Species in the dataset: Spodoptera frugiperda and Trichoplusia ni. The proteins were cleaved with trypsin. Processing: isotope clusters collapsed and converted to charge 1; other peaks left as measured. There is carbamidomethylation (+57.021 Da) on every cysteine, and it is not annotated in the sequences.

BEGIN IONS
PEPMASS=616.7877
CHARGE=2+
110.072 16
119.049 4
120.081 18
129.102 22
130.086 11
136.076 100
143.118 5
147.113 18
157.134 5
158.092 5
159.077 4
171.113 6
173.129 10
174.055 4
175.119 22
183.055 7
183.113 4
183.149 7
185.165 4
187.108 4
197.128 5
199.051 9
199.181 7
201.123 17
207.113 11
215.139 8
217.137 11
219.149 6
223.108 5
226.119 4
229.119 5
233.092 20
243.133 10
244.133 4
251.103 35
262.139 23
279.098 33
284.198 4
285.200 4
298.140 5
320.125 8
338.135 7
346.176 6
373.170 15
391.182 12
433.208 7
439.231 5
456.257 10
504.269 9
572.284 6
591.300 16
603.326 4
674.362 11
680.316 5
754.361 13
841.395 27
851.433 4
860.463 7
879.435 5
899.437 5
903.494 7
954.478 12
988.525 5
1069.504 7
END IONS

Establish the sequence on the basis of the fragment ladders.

The precursor sits at m/z 616.7877 with charge 2+, so the neutral mass is 1231.561 Da.

y series, read from the C-terminus, beginning at water plus a proton (19.018):
y1 147.113: +128.095 = K
y2 262.139: +115.026 = D
y3 391.182: +129.043 = E
y4 504.269: +113.087 = L/I
y5 591.300: +87.031 = S
y6 754.361: +163.061 = Y
y7 841.395: +87.034 = S
y8 954.478: +113.083 = L/I
y9 1069.504: +115.026 = D
Beyond the last y ion, up to the whole peptide (MH+): 163.06 = Y

Answer: the peptide is YDISYSLEDK, with calculated mass 1231.561 Da. Telling L from I takes more than these masses.

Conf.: very strong, 99%
Identified fragments: 136.076 [imm Y], 251.103 [a2], 279.098 [b2], 841.395 [y7], 262.139 [y2], 129.102 [y1-H2O], 147.113 [y1], 201.123 [int IS], 591.300 [y5], 373.170 [y3-H2O], 754.361 [y6], 954.478 [y8], 391.182 [y3], 130.086 [y1-NH3], 173.129 [int IS-CO], 243.133 [int LE], 504.269 [y4], 215.139 [int LE-CO], 320.125 [int SYS-H2O], 1069.504 [y9], 338.135 [int SYS], 229.119 [int DI], 183.113 [int IS-H2O]